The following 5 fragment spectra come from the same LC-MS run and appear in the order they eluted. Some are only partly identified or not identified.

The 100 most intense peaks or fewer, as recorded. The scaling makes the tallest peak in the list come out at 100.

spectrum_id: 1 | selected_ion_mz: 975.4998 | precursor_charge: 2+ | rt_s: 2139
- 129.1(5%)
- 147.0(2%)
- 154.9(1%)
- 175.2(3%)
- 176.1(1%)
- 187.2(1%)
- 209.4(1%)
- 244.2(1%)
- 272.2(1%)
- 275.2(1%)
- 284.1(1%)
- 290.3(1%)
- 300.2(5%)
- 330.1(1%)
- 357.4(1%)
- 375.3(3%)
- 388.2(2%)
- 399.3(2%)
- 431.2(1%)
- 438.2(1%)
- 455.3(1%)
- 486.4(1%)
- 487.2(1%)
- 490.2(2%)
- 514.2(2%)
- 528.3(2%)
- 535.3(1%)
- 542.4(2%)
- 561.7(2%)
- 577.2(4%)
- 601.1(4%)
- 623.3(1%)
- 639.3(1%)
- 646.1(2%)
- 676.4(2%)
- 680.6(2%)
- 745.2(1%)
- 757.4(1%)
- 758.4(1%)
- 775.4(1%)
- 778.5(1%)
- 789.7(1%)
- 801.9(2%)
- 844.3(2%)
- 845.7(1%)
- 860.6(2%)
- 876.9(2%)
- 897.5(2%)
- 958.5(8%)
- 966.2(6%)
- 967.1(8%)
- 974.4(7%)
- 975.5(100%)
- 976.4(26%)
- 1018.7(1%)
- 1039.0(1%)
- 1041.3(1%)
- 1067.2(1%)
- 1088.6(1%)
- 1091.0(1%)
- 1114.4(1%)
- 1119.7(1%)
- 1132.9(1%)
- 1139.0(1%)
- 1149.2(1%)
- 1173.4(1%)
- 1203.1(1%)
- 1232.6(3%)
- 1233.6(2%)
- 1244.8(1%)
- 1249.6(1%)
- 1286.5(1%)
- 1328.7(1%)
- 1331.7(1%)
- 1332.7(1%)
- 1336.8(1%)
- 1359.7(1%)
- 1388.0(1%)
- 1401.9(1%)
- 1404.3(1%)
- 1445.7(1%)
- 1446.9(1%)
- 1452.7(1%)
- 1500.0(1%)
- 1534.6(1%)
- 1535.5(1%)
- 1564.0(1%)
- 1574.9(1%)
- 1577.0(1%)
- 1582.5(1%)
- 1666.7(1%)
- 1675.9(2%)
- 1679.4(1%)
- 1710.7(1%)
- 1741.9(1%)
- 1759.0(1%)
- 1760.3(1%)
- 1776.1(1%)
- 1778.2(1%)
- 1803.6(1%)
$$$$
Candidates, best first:
1) KMDENVGSLETVEELKK as its M+1 isotope - 99%
Matched peaks:
y8-NH3: 958.5
precursor-H2O^2+: 966.2
y1-H2O: 129.1
b5-NH3: 601.1
b3: 375.3
y11: 1232.6
y1: 147.0
y11 iso1: 1233.6
y3: 388.2
b8-NH3: 844.3
y6: 745.2
y15^2+: 845.7
b7-NH3: 757.4
y9: 1088.6
b8^2+: 431.2
y12: 1331.7
y2: 275.2
b12-NH3: 1286.5
y12 iso1: 1332.7
y13: 1445.7
y14: 1574.9

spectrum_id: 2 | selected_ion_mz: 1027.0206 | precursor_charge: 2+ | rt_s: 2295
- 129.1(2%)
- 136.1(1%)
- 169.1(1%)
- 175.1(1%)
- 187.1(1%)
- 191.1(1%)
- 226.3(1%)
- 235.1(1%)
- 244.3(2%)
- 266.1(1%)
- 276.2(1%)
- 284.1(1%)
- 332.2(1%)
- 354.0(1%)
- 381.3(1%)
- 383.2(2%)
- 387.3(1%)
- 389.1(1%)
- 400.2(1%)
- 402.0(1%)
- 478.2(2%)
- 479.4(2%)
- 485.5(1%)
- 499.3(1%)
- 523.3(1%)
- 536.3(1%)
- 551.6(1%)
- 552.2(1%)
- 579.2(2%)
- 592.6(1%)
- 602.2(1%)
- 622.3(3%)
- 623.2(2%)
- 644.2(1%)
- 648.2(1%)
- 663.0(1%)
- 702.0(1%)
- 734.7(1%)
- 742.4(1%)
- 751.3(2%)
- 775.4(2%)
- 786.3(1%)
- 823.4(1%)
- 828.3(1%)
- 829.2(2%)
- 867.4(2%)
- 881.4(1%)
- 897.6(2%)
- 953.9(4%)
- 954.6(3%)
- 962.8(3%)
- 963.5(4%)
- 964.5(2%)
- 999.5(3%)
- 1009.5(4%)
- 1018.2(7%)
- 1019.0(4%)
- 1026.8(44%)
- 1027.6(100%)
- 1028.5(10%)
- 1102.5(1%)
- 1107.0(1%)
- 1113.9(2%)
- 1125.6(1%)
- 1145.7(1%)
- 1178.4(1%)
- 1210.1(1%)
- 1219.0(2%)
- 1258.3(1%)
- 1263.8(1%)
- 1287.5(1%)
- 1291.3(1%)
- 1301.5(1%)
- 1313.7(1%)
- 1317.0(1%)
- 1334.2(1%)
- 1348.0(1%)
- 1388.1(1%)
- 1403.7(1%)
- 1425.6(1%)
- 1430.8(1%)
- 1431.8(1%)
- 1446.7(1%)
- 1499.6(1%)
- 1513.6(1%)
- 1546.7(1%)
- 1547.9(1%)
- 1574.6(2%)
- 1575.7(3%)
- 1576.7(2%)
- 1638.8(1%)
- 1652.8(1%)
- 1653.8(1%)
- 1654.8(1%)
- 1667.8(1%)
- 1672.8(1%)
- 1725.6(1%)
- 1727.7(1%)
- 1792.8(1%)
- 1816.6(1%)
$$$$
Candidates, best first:
1) GWRLPEYTVAQESGPPHK as its M+1 isotope - 98%
Matched peaks:
y6: 622.3
b14 iso1: 1575.7
b14: 1574.6
y1-H2O: 129.1
y7: 751.3
y4: 478.2
b3-NH3: 383.2
b3: 400.2
y2: 284.1
b11: 1301.5
y2-H2O: 266.1
immonium Y: 136.1
a14: 1546.7
b9: 1102.5
y13-NH3: 1425.6
b12: 1430.8
y12: 1313.7
b15-H2O: 1653.8
b15-H2O iso1: 1654.8
y15: 1652.8

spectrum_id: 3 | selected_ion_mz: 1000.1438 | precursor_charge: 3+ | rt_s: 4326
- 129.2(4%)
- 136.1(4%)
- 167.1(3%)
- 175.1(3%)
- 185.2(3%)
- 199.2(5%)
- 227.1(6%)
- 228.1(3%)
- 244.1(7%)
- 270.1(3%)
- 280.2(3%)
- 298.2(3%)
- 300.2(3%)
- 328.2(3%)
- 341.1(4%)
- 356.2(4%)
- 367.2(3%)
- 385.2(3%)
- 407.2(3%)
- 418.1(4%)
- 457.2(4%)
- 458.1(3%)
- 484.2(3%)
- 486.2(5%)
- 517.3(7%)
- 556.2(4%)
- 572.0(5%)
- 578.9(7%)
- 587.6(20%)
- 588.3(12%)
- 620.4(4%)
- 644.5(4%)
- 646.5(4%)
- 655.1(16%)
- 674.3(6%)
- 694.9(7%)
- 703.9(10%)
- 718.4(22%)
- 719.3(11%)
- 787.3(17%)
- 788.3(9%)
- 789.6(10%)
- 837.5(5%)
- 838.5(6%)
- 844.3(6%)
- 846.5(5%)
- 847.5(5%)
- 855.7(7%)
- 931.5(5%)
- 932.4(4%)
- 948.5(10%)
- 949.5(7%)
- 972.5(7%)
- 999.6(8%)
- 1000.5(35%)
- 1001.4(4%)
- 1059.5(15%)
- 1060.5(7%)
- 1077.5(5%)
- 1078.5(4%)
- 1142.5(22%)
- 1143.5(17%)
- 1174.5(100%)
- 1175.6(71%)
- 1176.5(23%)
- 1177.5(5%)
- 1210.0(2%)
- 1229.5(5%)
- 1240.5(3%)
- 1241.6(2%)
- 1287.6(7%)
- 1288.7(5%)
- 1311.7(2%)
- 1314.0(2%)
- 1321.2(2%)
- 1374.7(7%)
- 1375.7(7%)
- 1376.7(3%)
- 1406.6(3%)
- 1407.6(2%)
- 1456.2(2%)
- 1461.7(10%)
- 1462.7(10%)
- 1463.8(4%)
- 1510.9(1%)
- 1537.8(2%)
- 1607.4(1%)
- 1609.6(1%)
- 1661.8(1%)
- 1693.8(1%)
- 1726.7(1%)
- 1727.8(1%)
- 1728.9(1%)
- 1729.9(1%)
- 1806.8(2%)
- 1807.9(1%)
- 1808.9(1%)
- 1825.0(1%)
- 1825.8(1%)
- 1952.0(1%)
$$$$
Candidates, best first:
1) RNSQTSLGSQT(+79.97)PSLSSLPETEPLTTMR - 85%
2) RNSQTSLGS(+79.97)QTPSLSSLPETEPLTTMR - 10%
The fragments leave the site open.
Protein match: acetyl-CoA carboxylase (LOC108715603, A0A1L8HZX3)
Matched peaks (top candidate):
y10: 1174.5
y10 iso1: 1175.6
b11-H3PO4: 1142.5
y6: 718.4
b11-H3PO4 iso1: 1143.5
b7: 787.3
b10: 1059.5
y6 iso1: 719.3
y13 iso1: 1462.7
y13: 1461.7
y8: 948.5
b13-H2O^2+: 703.9
b7 iso1: 788.3
y12 iso1: 1375.7
y12: 1374.7
y8 iso1: 949.5
b6: 674.3
b8: 844.3
b11-H3PO4^2+: 572.0
y9: 1077.5
b4: 486.2
b12-H3PO4^2+: 620.4
y11^2+: 644.5
b3-NH3: 341.1
y9 iso1: 1078.5
a1: 129.2
b2^2+: 136.1
b11: 1240.5
y3: 407.2
y1: 175.1
b13-H2O: 1406.6
b13-H2O iso1: 1407.6
y24^2+: 1321.2
b11 iso1: 1241.6
y15: 1661.8

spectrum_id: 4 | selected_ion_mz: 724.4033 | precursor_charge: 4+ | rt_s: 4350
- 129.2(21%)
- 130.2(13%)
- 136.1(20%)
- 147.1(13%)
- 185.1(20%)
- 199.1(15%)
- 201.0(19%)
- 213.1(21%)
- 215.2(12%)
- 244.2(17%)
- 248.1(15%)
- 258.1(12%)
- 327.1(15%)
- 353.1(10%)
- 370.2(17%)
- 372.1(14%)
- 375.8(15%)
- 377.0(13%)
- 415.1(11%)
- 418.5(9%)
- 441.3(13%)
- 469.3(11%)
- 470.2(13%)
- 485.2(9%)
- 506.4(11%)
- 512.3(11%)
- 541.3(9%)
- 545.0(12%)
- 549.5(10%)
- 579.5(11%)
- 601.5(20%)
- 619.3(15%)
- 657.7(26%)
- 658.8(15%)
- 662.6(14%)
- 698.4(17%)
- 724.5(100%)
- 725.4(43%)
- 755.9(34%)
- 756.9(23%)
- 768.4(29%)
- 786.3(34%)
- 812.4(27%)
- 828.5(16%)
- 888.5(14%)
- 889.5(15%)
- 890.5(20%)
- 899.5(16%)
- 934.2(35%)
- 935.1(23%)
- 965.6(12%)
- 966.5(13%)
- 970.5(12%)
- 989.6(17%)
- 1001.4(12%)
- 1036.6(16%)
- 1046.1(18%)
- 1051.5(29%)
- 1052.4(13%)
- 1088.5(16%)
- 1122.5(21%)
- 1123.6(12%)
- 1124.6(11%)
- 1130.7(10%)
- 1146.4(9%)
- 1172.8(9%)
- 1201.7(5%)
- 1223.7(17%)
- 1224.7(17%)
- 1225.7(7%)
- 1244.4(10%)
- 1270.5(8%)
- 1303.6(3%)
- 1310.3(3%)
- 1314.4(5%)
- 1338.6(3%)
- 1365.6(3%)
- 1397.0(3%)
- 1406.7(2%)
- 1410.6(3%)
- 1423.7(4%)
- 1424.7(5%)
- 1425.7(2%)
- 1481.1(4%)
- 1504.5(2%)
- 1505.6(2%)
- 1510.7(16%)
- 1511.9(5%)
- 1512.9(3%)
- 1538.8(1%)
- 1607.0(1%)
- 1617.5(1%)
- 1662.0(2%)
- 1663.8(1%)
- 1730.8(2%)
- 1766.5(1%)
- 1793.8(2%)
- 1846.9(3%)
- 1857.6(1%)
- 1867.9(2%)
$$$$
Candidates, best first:
1) KQIVETSIQSGVISSLTAYVAVNKETK as its M+1 isotope - 99%
Protein match: MGC83495 protein (vwa5a.2.L, Q6IND5)
Matched peaks:
y18^2+: 934.2
y14^2+: 755.9
b7: 786.3
y9: 1051.5
y15^2+: 812.4
y10: 1122.5
b2^2+ or y1-H2O: 129.2
immonium Y: 136.1
y17^2+: 890.5
b3: 370.2
y11: 1223.7
b8: 899.5
y14: 1510.7
b21^2+: 1088.5
y5: 619.3
y2: 248.1
y8: 888.5
a4 or b8-H2O^2+: 441.3
y9 iso1: 1052.4
y1: 147.1
y10 iso1: 1123.6
b4: 469.3
b3-NH3: 353.1
b12: 1270.5
y14 iso1: 1511.9
y13: 1423.7
y25-H2O^2+: 1310.3
y13-NH3: 1406.7
y15-NH3: 1607.0

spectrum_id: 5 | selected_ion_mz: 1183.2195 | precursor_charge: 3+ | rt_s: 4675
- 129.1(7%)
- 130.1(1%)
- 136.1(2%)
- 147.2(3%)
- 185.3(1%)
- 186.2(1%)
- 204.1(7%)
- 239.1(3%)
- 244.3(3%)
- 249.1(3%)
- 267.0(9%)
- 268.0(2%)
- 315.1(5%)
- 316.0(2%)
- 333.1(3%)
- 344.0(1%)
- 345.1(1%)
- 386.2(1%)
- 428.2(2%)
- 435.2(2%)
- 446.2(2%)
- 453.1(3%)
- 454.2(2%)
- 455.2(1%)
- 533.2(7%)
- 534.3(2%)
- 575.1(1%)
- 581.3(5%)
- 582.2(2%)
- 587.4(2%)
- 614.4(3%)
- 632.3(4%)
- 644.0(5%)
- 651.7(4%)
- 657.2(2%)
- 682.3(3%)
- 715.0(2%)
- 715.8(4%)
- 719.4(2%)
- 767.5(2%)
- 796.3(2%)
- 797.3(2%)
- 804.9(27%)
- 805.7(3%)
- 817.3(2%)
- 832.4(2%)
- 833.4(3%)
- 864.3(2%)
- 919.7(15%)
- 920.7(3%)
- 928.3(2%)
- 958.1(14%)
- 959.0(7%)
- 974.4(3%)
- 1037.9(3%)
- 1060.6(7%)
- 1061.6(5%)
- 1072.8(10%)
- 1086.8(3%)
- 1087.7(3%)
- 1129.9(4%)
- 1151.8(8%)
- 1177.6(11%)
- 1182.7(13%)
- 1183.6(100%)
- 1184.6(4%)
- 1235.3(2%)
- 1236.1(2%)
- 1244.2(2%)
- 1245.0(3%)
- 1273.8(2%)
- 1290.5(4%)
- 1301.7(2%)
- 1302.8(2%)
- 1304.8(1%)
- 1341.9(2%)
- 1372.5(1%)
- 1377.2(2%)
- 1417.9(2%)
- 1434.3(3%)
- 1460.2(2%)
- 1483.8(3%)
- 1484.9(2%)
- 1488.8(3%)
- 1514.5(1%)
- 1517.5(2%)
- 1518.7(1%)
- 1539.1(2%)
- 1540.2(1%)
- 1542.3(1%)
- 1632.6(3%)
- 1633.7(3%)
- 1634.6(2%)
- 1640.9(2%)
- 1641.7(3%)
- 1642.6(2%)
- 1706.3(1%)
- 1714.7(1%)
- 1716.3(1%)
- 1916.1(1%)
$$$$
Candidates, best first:
1) HEWQTNTYDDINDPCNLADKLGGN(+0.98)TVVSLEGK - 35%
2) HEWQTNTYDDINDPCNLADKLGGNTVVSLEGK as its M+1 isotope - 35%
3) HEWQTNTYDDIN(+0.98)DPCNLADKLGGNTVVSLEGK - 20%
Protein match: Cofilin-1-B (cfl1-b, P45593)
Matched peaks (top candidate):
y19^2+: 958.1
precursor-H2O^3+: 1177.6
b29^3+ or y21^2+: 1072.8
b2: 267.0
y5: 533.2
y2: 204.1
y1-H2O: 129.1
y3-H2O: 315.1
b4: 581.3
y22^2+: 1129.9
y6: 632.3
y21^3+: 715.8
b10: 1290.5
b2-H2O: 249.1
b13: 1632.6
b13 iso1: 1633.7
y30^2+: 1641.7
y3: 333.1
y24^2+: 1245.0
b16^2+: 974.4
a2: 239.1
y1: 147.2
y6-H2O: 614.4
b5: 682.3
b3: 453.1
y15: 1488.8
y5 iso1: 534.3
b21^2+: 1244.2
y4-H2O: 428.2
b6: 796.3
y4: 446.2
y8: 832.4
b4 iso1: 582.2
immonium Y: 136.1
b3-H2O: 435.2
b12: 1517.5
b12 iso1: 1518.7

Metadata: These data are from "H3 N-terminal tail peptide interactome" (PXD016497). Organism(s): Xenopus laevis. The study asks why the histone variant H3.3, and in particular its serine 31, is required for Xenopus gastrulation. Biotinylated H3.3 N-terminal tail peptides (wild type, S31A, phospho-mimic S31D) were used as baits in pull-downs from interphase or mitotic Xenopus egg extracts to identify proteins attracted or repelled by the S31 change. The digestion used trypsin. Run on Orbitrap Fusion, fragmented with HCD. Expect fragment mass errors of up to 0.5 m/z.